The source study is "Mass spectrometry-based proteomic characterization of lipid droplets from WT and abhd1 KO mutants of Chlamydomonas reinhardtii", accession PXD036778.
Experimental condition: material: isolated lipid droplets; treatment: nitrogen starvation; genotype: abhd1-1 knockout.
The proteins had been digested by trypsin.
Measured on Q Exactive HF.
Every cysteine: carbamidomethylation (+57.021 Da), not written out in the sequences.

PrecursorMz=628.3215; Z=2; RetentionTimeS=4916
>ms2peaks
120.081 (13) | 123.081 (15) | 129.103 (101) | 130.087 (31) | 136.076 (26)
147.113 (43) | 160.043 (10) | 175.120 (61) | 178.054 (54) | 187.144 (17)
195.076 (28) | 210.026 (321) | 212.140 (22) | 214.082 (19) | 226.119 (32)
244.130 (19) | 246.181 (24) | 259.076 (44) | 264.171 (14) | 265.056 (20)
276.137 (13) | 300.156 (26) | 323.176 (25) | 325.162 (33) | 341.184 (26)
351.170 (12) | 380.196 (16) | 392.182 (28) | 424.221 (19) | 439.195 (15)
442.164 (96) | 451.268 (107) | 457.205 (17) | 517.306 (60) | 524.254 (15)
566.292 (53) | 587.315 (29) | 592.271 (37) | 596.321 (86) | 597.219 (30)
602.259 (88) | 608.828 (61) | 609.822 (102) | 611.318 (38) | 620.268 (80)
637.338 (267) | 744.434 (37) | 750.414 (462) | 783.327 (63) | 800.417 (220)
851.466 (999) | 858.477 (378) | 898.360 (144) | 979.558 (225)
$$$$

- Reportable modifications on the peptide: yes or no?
  Yes, namely acetylation on the N-terminus and oxidation on M2.

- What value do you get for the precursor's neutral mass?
  Subtract 1.00728 from the m/z and multiply the result by 2: 1254.628 Da.

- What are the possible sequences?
  #1 (+42.01)-SM(+15.99)KTLADYIR (firm)

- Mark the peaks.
  - 851.47: y7
- 750.41: y6
- 637.34: y5
- 979.56: y8
- 451.27: y3
- 596.32: precursor-CH4SO++
- 175.12: y1
- 566.29: y4
- 259.08: b2-H2O
- 392.18: internal DYI
- 300.16: internal LAD
- 136.08: Imm-Y
- 341.18: b3-CH4SO
- 276.14: internal M(+15.99)K

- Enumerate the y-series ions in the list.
  y1, y3, y4, y5, y6, y7 and y8.

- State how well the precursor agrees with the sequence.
  m/z (calc) = 628.3212; error = +0.5 ppm.

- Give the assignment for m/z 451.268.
  m/z 451.268 corresponds to y3, i.e. the last 3 residues (YIR), charge 1+.

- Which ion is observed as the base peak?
  m/z 851.466 is identified as y7, representing the last 7 residues (TLADYIR), charge 1+.